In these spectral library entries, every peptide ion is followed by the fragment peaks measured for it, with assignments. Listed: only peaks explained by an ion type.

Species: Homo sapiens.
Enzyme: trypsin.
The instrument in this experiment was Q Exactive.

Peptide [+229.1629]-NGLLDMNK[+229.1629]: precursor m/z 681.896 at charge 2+
mz:230.170 ab:100 = tag ion
mz:316.219 ab:6 = a1
mz:344.213 ab:15 = b1
mz:373.240 ab:3 = a2
mz:376.276 ab:25 = y1
mz:401.235 ab:18 = b2
mz:486.324 ab:17 = a3
mz:490.319 ab:11 = y2
mz:514.319 ab:22 = b3
mz:599.407 ab:3 = a4
mz:621.359 ab:25 = y3
mz:627.402 ab:10 = b4
mz:673.383 ab:6 = precursor-17(2+)
mz:725.402 ab:4 = b5-17
mz:736.385 ab:12 = y4
mz:742.429 ab:37 = b5
mz:849.470 ab:9 = y5
mz:873.470 ab:5 = b6
mz:987.516 ab:8 = b7
mz:1019.576 ab:6 = y7
Estimated probability: 0.99

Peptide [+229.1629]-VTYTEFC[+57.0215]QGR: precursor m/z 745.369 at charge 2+
mz:112.087 ab:4 = imm R-17
mz:120.081 ab:13 = imm F
mz:133.043 ab:7 = imm C(cam)
mz:136.076 ab:4 = imm Y
mz:158.092 ab:7 = y1-17
mz:175.119 ab:18 = y1
mz:230.170 ab:100 = tag ion
mz:301.244 ab:16 = a1
mz:329.239 ab:19 = b1
mz:430.287 ab:9 = b2
mz:593.349 ab:6 = b3
mz:666.405 ab:5 = a4
mz:667.300 ab:11 = y5
mz:676.390 ab:6 = b4-18
mz:694.398 ab:8 = b4
mz:795.448 ab:5 = a5
mz:823.443 ab:22 = b5
mz:970.513 ab:5 = b6
mz:1060.455 ab:7 = y8
mz:1161.510 ab:10 = y9
Estimated probability: 0.99

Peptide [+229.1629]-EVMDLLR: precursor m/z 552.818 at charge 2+
mz:112.087 ab:3 = imm R-17
mz:158.092 ab:9 = y1-17
mz:175.119 ab:42 = y1
mz:229.118 ab:2 = int DL
mz:230.170 ab:17 = tag ion
mz:247.075 ab:3 = int MD
mz:271.176 ab:7 = y2-17
mz:288.203 ab:3 = y2
mz:331.218 ab:6 = a1
mz:346.143 ab:6 = int VMD
mz:359.213 ab:17 = b1
mz:360.158 ab:3 = int MDL
mz:384.260 ab:2 = y3-17
mz:401.286 ab:38 = y3
mz:430.286 ab:4 = a2
mz:458.281 ab:17 = b2
mz:516.313 ab:2 = y4
mz:589.320 ab:9 = b3
mz:647.354 ab:4 = y5
mz:704.349 ab:100 = b4
mz:746.423 ab:13 = y6
mz:789.436 ab:3 = a5
mz:817.433 ab:23 = b5
Estimated probability: 0.99

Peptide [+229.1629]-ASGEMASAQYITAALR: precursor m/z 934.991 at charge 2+
mz:136.076 ab:23 = imm Y
mz:158.093 ab:12 = y1-17
mz:175.119 ab:50 = y1
mz:230.170 ab:100 = tag ion
mz:271.176 ab:13 = y2-17
mz:273.212 ab:32 = a1
mz:301.207 ab:38 = b1
mz:388.241 ab:15 = b2
mz:445.260 ab:11 = b3
mz:531.324 ab:11 = y5
mz:546.311 ab:15 = a4
mz:574.303 ab:44 = b4
mz:705.341 ab:24 = b5
mz:776.385 ab:21 = b6
mz:863.412 ab:14 = b7
mz:916.443 ab:21 = b8-18
mz:1062.515 ab:32 = b9
mz:1093.594 ab:18 = y10
mz:1164.635 ab:6 = y11
mz:1225.572 ab:23 = b10
mz:1295.682 ab:15 = y12
mz:1568.769 ab:15 = y15
Estimated probability: 0.99

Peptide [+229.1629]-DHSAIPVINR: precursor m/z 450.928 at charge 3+
mz:110.071 ab:16 = imm H
mz:112.087 ab:5 = imm R-17
mz:158.092 ab:8 = y1-17
mz:169.134 ab:31 = int PV-28
mz:175.119 ab:36 = y1
mz:197.128 ab:29 = int PV
mz:230.170 ab:24 = tag ion
mz:299.687 ab:4 = y5(2+)
mz:310.213 ab:6 = int IPV
mz:345.197 ab:34 = b1
mz:385.219 ab:7 = y3-17
mz:402.246 ab:25 = y3
mz:454.261 ab:71 = a2
mz:482.256 ab:100 = b2
mz:501.315 ab:28 = y4
mz:541.293 ab:29 = a3
mz:551.277 ab:88 = b3-18
mz:569.288 ab:75 = b3
mz:581.340 ab:9 = y5-17
mz:598.367 ab:81 = y5
mz:612.332 ab:13 = a4
mz:622.315 ab:19 = b4-18
mz:640.325 ab:32 = b4
Estimated probability: 0.99

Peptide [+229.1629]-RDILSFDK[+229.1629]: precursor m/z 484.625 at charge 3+
mz:120.081 ab:53 = imm F
mz:230.170 ab:65 = tag ion
mz:364.237 ab:8 = b4(2+)
mz:376.276 ab:71 = y1
mz:386.271 ab:16 = b1
mz:398.748 ab:8 = b5-18(2+)
mz:481.287 ab:6 = b6(2+)
mz:491.303 ab:57 = y2
mz:501.298 ab:100 = b2
mz:586.389 ab:8 = a3
mz:597.356 ab:42 = b3-17
mz:614.383 ab:7 = b3
mz:699.472 ab:36 = a4
mz:710.440 ab:20 = b4-17
mz:725.403 ab:43 = y4
mz:727.466 ab:6 = b4
mz:786.503 ab:19 = a5
mz:796.486 ab:8 = b5-18
mz:814.499 ab:15 = b5
mz:838.488 ab:9 = y5
mz:1076.595 ab:40 = b7
Estimated probability: 0.99